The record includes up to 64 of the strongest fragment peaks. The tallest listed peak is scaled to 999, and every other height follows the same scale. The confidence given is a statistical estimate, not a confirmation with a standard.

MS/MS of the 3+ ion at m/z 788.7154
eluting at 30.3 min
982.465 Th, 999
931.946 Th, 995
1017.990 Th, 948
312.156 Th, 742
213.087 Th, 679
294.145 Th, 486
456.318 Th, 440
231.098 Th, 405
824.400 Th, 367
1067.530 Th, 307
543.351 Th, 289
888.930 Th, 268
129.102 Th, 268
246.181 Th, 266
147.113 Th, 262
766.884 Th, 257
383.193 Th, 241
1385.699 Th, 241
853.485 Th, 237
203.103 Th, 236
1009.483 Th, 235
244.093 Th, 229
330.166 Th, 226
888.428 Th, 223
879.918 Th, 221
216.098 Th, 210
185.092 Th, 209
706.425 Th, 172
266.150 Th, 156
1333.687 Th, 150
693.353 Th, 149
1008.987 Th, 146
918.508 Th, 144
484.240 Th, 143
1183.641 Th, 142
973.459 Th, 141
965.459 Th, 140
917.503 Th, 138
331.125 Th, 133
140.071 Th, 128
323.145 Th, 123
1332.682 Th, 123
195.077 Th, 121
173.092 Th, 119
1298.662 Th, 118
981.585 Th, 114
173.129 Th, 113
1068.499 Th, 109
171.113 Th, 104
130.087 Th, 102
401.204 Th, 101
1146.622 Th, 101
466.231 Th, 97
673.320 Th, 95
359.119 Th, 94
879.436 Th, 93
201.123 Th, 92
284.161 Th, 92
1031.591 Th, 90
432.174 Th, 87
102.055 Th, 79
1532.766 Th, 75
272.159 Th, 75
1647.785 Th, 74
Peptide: ETVATSQDFSDSDKFYSPLVK, probability 99%
Mods: none
Calculated mass: 2363.1169 Da
Precursor error: +3.2 ppm
Share of listed intensity explained: 82%
Bond coverage: 16 of 20
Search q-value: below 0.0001
Taxon: Cellulophaga lytica
Stretches of unproven order: E1-T2, S12-D13, F15-Y16, P18-L19
Peak assignments: 102.055 = a1, 129.102 = y1-H2O, 130.087 = y1-NH3, 147.113 = y1, 171.113 = int(VA), 173.092 = int(AT), 173.129 = int(TV-CO), 185.092 = int(SP), 201.123 = int(TV), 203.103 = a2, 213.087 = b2-H2O, 216.098 = int(SQ), 231.098 = b2, 244.093 = int(QD), 246.181 = y2, 272.159 = int(TVA), 312.156 = b3-H2O, 330.166 = b3, 331.125 = int(SQD), 383.193 = b4-H2O, 401.204 = b4, 432.174 = int(TSQD), 456.318 = y4, 484.240 = b5-H2O, 543.351 = y5, 693.353 = y12++, 766.884 = y13++, 824.400 = y14++, 853.485 = y7, 879.918 = y15-NH3++, 888.428 = y15++, 888.930 = y15++ isotope, 931.946 = y16++, 973.459 = y17-H2O++, 981.585 = y8, 982.465 = y17++, 1008.987 = y18-H2O++, 1009.483 = y18-NH3++, 1017.990 = y18++, 1067.530 = y19++, 1183.641 = y10, 1298.662 = y11, 1385.699 = y12, 1532.766 = y13, 1647.785 = y14

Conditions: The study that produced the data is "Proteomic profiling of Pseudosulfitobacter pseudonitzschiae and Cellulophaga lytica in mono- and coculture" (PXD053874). The study's record names Cellulophaga lytica and Pseudosulfitobacter pseudonitzschiae. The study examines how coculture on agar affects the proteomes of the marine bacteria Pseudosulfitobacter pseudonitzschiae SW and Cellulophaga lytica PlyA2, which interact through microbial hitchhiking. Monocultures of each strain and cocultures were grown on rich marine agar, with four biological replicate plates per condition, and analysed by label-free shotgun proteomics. Recorded for this sample: material: cells from agar colonies; medium: RMAR agar (1.2% agar). The sample was digested using trypsin. The peptide ions were fragmented by HCD; the mass spectrometer was Orbitrap Exploris 480.